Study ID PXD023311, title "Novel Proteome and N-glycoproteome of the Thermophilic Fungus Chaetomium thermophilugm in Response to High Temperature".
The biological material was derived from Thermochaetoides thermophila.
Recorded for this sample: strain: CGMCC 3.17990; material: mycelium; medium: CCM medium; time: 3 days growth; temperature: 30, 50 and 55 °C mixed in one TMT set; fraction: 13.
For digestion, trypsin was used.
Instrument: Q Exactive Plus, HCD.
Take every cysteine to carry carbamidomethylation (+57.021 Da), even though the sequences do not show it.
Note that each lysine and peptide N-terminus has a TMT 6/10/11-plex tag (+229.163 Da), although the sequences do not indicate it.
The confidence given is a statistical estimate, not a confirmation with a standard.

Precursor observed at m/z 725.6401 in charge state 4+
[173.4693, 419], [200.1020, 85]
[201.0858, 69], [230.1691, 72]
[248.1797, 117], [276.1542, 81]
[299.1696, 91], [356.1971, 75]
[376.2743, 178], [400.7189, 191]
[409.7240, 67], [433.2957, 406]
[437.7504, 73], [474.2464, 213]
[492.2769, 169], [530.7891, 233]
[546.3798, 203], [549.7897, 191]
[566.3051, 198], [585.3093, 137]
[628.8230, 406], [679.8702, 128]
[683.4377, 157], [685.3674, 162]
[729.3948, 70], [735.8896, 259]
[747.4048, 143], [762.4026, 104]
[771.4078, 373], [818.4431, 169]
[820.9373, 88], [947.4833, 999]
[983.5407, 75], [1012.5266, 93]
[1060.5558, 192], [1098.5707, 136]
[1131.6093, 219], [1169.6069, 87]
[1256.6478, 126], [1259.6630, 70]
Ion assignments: {"internal AQ": 200.1020, "internal AE": 201.0858, "whole tag": 230.1691, "internal AQV": 299.1696, "y1": 376.2743, "y2": 433.2957, "y7 2+": 492.2769, "y3": 546.3798, "y8 2+": 549.7897, "y9 2+": 585.3093, "y10 2+": 628.8230, "y4": 683.4377, "y11 2+": 685.3674, "b5-H2O": 729.3948, "y12 2+": 735.8896, "b5": 747.4048, "y13-H2O 2+": 762.4026, "y13 2+": 771.4078, "b6": 818.4431, "y14 2+": 820.9373, "b7": 947.4833, "y7": 983.5407, "y8": 1098.5707, "b9": 1131.6093, "y9": 1169.6069, "y10": 1256.6478, "b10": 1259.6630}
Peptide call: DITTSAEIAQVATISAN[+0.9840]GDQHIGK (0.99)
Calculated mass: 2898.5340 Da | Error: -0.9 ppm | Backbone bonds with an ion: 16 of 23 | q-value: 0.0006 | Organism: Chaetomium thermophilum